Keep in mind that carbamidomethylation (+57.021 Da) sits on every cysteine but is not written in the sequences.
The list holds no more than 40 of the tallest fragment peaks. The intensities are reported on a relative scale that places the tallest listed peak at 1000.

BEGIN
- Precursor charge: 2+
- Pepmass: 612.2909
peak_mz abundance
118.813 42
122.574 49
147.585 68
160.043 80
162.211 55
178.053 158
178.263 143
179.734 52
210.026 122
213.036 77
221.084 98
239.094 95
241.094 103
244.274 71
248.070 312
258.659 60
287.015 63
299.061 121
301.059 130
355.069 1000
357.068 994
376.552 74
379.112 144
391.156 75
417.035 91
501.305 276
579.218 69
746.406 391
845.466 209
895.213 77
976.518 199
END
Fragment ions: 501.305 is y5, 746.406 is y8 +GST, 976.518 is y10 +MV, 248.070 is b2 +SC, 379.112 is b3 +M
Peptide call: SCMVGSTPGVTK
Match confidence: 90%
Other possibilities: none in contention
Modifications: only the fixed ones
Chemical formula: C49H86N14O18S2
Calculated mass: 1222.5686 Da
Matched intensity: 24%
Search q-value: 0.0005

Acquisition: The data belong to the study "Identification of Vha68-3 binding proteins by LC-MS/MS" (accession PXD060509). Taxonomy: Drosophila melanogaster. HA-tag immunoprecipitation from transfected S2 cells; SDS-PAGE, in-gel trypsin digestion, StageTip desalting; Easy-nLC 1200 C18 nanoLC, Orbitrap Fusion Lumos DDA with HCD; label-free quantification. Conditions of this sample: strain: S2 cell line; material: cells; extract: anti-HA immunoprecipitate, in-gel digest. The peptides come from proteins digested with trypsin. MS instrument: Orbitrap Fusion Lumos. Fragment peaks have been charge-reduced to 1+ wherever their charge could be determined.